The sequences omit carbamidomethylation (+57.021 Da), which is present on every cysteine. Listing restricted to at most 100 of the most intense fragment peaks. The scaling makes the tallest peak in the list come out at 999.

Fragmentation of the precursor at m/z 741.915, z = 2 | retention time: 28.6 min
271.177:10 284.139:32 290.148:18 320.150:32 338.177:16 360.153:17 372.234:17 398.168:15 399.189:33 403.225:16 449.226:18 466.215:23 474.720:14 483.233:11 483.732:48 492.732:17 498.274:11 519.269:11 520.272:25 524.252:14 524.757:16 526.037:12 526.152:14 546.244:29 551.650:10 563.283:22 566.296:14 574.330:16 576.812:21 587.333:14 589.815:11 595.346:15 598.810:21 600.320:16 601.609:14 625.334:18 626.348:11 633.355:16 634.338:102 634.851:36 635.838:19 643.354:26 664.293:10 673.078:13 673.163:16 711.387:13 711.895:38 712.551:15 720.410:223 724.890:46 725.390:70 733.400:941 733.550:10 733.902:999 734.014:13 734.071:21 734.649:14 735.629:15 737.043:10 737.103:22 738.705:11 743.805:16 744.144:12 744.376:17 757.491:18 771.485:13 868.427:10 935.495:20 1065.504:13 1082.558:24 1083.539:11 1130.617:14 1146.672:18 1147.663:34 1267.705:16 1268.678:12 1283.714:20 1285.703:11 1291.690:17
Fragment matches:
  757.491 y7
  1146.672 y10
  1283.714 y11
  399.189 b6²⁺
  1082.558 b9
  271.177 y2-NH3
  633.355 y11-H2O²⁺
  320.150 b2-NH3
  546.244 b4-NH3
  483.233 b8-H2O²⁺
  483.732 b8-NH3²⁺
  1065.504 b9-NH3
  1291.690 b11-NH3
  733.400 parent-NH3²⁺
  733.902 parent-NH3²⁺ isotope
Peptide call: (carb)-RHPEYAVSVLLR
Match confidence: unlikely

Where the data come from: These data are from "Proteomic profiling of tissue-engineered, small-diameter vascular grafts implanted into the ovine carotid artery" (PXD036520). In terms of species, the sample is from Ovis aries. Digestion enzyme: trypsin. The mass spectrometer was timsTOF Pro.